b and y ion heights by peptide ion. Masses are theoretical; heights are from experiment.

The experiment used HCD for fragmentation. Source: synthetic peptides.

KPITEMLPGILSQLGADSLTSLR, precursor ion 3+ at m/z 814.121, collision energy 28
175.119 8 y1
288.203 3 y2
339.239 2 b3
375.235 7 y3
440.287 1 b4
476.283 11 y4
484.268 6 b9²⁺
516.788 4 y10²⁺
540.810 16 b10²⁺
569.329 1 b5
580.817 1 y11²⁺
589.367 4 y5
597.352 14 b11²⁺
624.333 1 y12²⁺
640.868 7 b12²⁺
676.399 16 y6
680.875 1 y13²⁺
700.370 4 b6
704.897 10 b13²⁺
761.439 12 b14²⁺
791.426 19 y7
813.454 38 b7
814.454 81 y16²⁺
862.463 16 y8
882.982 1 b17²⁺
919.484 100 y9
967.528 14 b9
1032.568 25 y10
1033.564 9 b20²⁺
1080.612 27 b10
1160.627 6 y11
1193.696 10 b11
1247.659 9 y12
1280.728 3 b12
1360.743 2 y13

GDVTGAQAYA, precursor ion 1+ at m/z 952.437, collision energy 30
253.118 34 y2
272.124 44 b3
430.193 32 b5
501.230 69 b6
629.289 80 b7
700.326 100 b8
863.389 35 b9

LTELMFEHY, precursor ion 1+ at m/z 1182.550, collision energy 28
215.139 3 b2
319.140 100 y2
344.182 20 b3
448.183 38 y3
457.266 19 b4
588.306 15 b5
595.251 49 y4
726.292 31 y5
735.375 13 b6
839.376 22 y6
864.417 20 b7
968.418 10 y7
1001.476 58 b8
1069.466 4 y8